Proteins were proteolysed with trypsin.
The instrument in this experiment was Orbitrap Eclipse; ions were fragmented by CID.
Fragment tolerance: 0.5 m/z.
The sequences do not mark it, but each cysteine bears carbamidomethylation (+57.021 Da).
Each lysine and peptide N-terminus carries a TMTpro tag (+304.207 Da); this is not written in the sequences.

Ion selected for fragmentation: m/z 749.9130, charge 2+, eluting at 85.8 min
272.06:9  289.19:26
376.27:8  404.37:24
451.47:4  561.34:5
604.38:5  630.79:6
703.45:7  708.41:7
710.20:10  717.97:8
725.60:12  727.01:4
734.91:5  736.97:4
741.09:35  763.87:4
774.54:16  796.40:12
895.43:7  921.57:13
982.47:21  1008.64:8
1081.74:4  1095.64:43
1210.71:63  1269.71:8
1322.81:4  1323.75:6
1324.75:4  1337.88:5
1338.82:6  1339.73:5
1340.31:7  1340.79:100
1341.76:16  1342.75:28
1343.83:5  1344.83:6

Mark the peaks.
1210.71: b9+
1095.64: y10+ or b8+
741.09: precursor-H2O++
289.19: y2+
404.37: b1+
982.47: y9+
774.54: b5+
921.57: b6+
796.40: y7+
1008.64: b7+
376.27: a1+
708.41: y6-NH3+
895.43: y8+
703.45: b4+
561.34: y5-NH3+
604.38: b3+
1324.75: b10+

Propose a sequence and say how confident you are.
VLSVAFSSDNR [high]